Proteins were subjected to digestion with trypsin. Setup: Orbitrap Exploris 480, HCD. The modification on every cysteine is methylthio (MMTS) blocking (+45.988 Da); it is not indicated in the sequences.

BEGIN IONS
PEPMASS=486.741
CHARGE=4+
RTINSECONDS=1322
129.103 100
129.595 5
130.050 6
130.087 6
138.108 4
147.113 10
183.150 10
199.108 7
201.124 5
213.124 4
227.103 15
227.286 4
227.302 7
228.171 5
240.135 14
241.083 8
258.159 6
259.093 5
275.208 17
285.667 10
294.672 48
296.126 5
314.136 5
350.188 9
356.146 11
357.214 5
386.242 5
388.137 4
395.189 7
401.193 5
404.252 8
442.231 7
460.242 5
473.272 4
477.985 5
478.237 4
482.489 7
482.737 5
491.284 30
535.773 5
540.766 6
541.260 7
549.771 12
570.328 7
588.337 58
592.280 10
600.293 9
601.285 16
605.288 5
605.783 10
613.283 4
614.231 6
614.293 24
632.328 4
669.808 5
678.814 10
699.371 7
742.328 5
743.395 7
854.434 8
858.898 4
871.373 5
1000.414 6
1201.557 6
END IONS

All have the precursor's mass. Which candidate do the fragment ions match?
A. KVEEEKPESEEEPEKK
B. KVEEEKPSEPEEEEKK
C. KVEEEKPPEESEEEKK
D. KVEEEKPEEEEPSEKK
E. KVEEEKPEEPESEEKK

Option: D; peptide: KVEEEKPEEEEPSEKK.

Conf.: almost certain, 99%
Explained peaks: 129.103 -> y1-H2O, 129.595 -> y2-NH3++, 130.087 -> y1-NH3, 138.108 -> y2++, 147.113 -> y1, 199.108 -> internal PE-CO, 227.103 -> internal PE, 228.171 -> b2, 241.083 -> internal EE-H2O, 259.093 -> internal EE, 275.208 -> y2, 285.667 -> y5-H2O++, 294.672 -> y5++, 296.126 -> internal EPS-H2O, 314.136 -> internal EPS, 350.188 -> y6-H2O++, 356.146 -> internal PEE, 357.214 -> b3, 386.242 -> y3-H2O, 388.137 -> internal EEE, 401.193 -> y10+++, 404.252 -> y3, 442.231 -> internal PSEK, 473.272 -> y4-H2O, 482.489 -> precursor-NH3++++, 482.737 -> precursor-NH3++++ 13C, 491.284 -> y4, 540.766 -> b9-H2O++, 541.260 -> b9-NH3++, 549.771 -> b9++, 570.328 -> y5-H2O, 588.337 -> y5, 592.280 -> y10-H2O++, 601.285 -> y10++, 605.288 -> b10-H2O++, 605.783 -> b10-NH3++, 614.231 -> internal PEEEE, 614.293 -> b10++, 669.808 -> b11-H2O++, 678.814 -> b11++, 699.371 -> y6-H2O, 743.395 -> b6, 858.898 -> y14++, 1201.557 -> y10